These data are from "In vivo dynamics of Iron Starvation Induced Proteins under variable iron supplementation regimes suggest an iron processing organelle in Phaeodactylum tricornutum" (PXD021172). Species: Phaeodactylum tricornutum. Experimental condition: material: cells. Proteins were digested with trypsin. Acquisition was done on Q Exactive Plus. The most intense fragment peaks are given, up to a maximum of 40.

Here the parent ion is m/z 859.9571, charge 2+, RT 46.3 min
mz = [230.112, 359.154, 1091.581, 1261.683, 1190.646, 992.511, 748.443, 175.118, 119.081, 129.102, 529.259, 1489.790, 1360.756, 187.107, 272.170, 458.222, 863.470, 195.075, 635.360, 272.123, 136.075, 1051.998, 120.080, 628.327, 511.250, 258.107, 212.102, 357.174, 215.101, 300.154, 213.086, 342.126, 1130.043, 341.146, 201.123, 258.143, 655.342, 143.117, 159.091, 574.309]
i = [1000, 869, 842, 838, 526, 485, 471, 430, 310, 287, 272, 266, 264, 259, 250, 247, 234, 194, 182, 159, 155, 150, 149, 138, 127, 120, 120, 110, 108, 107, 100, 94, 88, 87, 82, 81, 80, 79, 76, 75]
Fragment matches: y1 175.118, y5 635.360, y6 748.443, y7 863.470, y8 992.511, y9 1091.581, y10 1190.646, y11 1261.683, y12 1360.756, y13 1489.790, b2 230.112, b3 359.154, b4 458.222, b5 529.259, b6 628.327, b2-H2O 212.102, b2-NH3 213.086, b3-H2O 341.146, b3-NH3 342.126, b5-H2O 511.250, internal QE 258.107, internal EVA 300.154, internal QEV 357.174, Imm-F 120.080
Peptide matches:
  TQEVAVVEDLGQFKR: firm
Molecular formula: C75H123N21O25; Calculated mass: 1717.8999 Da; Explained intensity: 77%; Cleavages seen: 10 of 14; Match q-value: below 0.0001; Protein: Band 7 domain-containing protein (PTTT1_LOCUS55582, A0A8J9XDT1); Residues: 20-34; Measured neutral mass: 1717.900 Da